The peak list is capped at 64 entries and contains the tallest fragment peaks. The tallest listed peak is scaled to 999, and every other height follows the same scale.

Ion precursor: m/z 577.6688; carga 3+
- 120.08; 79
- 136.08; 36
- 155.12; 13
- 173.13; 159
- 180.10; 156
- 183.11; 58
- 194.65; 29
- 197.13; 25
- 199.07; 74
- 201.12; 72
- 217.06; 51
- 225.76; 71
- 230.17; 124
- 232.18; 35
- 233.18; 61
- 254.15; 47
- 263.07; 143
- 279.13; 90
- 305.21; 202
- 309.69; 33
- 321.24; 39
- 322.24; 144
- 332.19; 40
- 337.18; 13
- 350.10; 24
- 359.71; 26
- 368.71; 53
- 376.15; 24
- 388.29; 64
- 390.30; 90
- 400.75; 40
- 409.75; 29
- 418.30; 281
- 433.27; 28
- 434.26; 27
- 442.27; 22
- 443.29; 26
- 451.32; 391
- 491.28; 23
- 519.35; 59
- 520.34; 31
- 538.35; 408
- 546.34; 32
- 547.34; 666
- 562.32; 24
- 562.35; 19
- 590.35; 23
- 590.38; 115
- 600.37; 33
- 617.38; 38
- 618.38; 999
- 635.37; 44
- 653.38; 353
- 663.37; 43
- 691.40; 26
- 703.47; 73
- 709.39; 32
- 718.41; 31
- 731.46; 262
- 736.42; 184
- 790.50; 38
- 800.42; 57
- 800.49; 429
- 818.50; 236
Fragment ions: 451.32 -> y1; 538.35 -> y2; 653.38 -> y3; 800.42 -> y4; 418.30 -> b1; 547.34 -> b2; 618.38 -> b3; 731.46 -> b4; 818.50 -> b5; 520.34 -> y2-H2O; 635.37 -> y3-H2O; 736.42 -> y4-CH4SO; 600.37 -> b3-H2O; 800.49 -> b5-H2O; 390.30 -> a1; 519.35 -> a2; 590.38 -> a3; 703.47 -> a4; 790.50 -> a5; 173.13 -> internal IS-CO; 183.11 -> internal IS-H2O; 201.12 -> internal IS; 263.07 -> internal M[Oxidation]D; 350.10 -> internal M[Oxidation]DS; 376.15 -> internal IM[Oxidation]D; 305.21 -> whole tag
Candidate: [TMTpro]-LEAISIM[Oxidation]DSK[TMTpro]
Confidence: 99%
PTMs: a TMTpro tag on the N-terminus, oxidation on M7 and a TMTpro tag on K10
Elemental formula: C63[13C]14H133N13[15N]4O24S
Explained intensity: 75%
Bond coverage: 9 of 9

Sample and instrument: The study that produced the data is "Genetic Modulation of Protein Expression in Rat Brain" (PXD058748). Organism(s): Rattus norvegicus. Conditions of this sample: material: whole brain. The protein sample was treated with trypsin for digestion. The peptide ions were fragmented by HCD; the mass spectrometer was Orbitrap Fusion.